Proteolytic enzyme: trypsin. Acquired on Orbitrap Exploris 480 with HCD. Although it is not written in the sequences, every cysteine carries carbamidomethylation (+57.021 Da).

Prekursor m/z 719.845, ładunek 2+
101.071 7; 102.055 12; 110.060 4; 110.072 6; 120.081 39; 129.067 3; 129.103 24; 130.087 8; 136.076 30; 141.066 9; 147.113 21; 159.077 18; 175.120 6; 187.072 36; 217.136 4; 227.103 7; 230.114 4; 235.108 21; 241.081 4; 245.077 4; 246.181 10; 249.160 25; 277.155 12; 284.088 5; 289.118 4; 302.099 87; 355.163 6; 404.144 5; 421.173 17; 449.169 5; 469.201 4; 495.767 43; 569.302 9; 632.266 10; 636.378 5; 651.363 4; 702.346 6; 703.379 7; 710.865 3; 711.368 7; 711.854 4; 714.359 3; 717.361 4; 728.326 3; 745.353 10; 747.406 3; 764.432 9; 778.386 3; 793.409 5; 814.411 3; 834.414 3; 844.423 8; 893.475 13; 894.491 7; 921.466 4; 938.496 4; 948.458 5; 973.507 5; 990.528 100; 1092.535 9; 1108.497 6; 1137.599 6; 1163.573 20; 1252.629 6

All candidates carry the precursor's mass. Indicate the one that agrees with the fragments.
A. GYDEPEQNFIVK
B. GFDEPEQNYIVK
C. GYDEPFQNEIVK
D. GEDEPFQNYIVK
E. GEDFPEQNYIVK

Answer E: GEDFPEQNYIVK.

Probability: 0.99
Assignments: 990.528 y8; 302.099 b3; 495.767 y8 2+; 120.081 immonium F; 187.072 b2; 136.076 immonium Y; 249.160 int. YI-CO; 129.103 y1-H2O; 147.113 y1; 159.077 a2; 421.173 a4; 893.475 y7; 277.155 int. YI; 102.055 immonium E; 632.266 int. PEQNY; 246.181 y2; 745.353 int. PEQNYI; 569.302 y9 2+; 764.432 y6; 130.087 y1-NH3; 101.071 immonium Q; 227.103 int. PE; 1137.599 y9; 1252.629 y10; 355.163 int. PEQ; 284.088 b3-H2O; 636.378 y5; 973.507 y8-NH3; 449.169 b4; 245.077 int. ED; 747.406 y6-NH3